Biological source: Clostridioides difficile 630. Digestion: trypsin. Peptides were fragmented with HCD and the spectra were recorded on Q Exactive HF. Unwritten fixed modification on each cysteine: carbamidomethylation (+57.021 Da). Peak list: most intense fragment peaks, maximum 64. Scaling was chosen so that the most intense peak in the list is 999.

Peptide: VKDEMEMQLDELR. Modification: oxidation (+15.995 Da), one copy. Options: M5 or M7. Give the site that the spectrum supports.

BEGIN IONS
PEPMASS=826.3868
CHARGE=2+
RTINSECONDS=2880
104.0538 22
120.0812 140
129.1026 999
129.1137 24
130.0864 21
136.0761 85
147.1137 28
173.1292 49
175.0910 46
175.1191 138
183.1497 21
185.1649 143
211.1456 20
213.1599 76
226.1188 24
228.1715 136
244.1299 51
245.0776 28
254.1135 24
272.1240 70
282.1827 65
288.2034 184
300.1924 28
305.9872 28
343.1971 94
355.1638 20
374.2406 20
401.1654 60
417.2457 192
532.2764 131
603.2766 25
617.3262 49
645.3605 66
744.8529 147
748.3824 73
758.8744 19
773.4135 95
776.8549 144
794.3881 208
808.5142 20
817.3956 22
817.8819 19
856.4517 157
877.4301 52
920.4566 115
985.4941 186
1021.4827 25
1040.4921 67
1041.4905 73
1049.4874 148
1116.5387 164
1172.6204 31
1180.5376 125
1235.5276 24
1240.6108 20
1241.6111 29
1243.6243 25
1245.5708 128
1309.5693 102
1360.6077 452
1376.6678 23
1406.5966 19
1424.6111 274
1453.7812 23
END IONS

Modified at M7: VKDEMEM(+15.99)QLDELR. The ion evidence from b5 at 603.2766, y7 at 920.4566 and y8 at 1049.4874 matches a modified M7 and not a modification on M5.

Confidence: 0.99
Peaks accounted for:
* 175.1191 = y1
* 288.2034 = y2
* 417.2457 = y3
* 532.2764 = y4
* 645.3605 = y5
* 773.4135 = y6
* 920.4566 = y7
* 1049.4874 = y8
* 1180.5376 = y9
* 1309.5693 = y10
* 1424.6111 = y11
* 776.8549 = y12 2+
* 228.1715 = b2
* 343.1971 = b3
* 603.2766 = b5
* 1235.5276 = b10
* 856.4517 = y7-CH4SO
* 985.4941 = y8-CH4SO
* 1116.5387 = y9-CH4SO
* 1360.6077 = y11-CH4SO
* 1406.5966 = y11-H2O
* 744.8529 = y12-CH4SO 2+
* 211.1456 = b2-NH3
* 794.3881 = prec-CH4SO 2+
* 817.3956 = prec-H2O 2+
* 817.8819 = prec-NH3 2+
* 104.0538 = M immonium
* 129.1137 = R immonium